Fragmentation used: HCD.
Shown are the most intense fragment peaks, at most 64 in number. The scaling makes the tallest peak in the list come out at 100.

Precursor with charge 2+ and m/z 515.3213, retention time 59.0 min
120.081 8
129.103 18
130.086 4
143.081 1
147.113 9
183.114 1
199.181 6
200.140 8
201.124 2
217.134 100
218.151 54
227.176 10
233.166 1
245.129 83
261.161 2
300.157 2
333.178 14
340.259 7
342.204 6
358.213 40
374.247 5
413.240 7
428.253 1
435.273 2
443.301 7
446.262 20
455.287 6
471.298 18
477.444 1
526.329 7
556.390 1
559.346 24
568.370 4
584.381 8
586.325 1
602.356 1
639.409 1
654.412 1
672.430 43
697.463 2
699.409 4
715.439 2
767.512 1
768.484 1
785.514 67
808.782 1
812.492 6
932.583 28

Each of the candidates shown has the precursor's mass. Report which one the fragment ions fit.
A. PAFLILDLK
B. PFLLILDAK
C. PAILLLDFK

Final answer: B, PFLLILDAK.

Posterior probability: 0.99
Ions assigned: imm(F) (120.081); y1-H2O (129.103); y1-NH3 (130.086); y1 (147.113); internal LL-CO (199.181); y2-H2O (200.140); y2-NH3 (201.124); a2 (217.134); y2 (218.151); internal LL (227.176); internal FL-CO (233.166); b2 (245.129); internal FL (261.161); internal LDA (300.157); y3 (333.178); internal LLI (340.259); internal ILD (342.204); b3 (358.213); internal FLL (374.247); internal ILDA (413.240); y4-H2O (428.253); a4 (443.301); y4 (446.262); internal LILD (455.287); b4 (471.298); a5 (556.390); y5 (559.346); b5 (584.381); y6 (672.430); b6 (697.463); y7-H2O (767.512); y7-NH3 (768.484); y7 (785.514); b7 (812.492); y8 (932.583)